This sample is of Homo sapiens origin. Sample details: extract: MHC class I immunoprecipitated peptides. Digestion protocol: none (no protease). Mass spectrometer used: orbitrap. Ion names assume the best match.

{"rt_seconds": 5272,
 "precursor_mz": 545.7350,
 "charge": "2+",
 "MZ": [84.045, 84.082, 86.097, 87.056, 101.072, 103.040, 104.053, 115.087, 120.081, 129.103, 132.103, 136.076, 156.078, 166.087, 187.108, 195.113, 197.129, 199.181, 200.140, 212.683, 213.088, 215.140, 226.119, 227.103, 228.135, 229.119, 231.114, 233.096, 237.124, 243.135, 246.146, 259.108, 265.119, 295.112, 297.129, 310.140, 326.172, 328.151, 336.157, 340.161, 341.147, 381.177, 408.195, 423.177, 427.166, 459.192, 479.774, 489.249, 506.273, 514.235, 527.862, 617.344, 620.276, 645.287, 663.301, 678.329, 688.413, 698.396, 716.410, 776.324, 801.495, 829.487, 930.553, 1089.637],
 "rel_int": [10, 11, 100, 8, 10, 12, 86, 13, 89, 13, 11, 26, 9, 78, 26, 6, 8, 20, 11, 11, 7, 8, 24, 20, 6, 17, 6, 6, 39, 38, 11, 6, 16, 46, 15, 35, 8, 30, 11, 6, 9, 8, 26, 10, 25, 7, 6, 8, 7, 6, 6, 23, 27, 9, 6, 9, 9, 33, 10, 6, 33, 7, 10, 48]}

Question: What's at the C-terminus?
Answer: Phenylalanine, i.e. F.

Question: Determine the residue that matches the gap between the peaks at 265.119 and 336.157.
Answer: Measured gap 71.038 versus residue mass 71.037: a match to alanine (A).

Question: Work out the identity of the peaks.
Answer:
* 166.087 = y1
* 297.129 = y2
* 265.119 = b2
* 336.157 = b3
* 663.301 = b6
* 645.287 = b6-H2O
* 776.324 = b7-H2O
* 237.124 = a2
* 310.140 = internal PET-H2O
* 328.151 = internal PET
* 459.192 = internal PETM
* 84.045 = imm E-H2O
* 104.053 = imm M
* 120.081 = imm F
* 136.076 = imm Y

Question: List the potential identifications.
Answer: TYAPETMMF
Match probability: 0.95
Lower-ranked matches: none in contention

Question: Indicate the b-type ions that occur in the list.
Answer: b2, b3 and b6.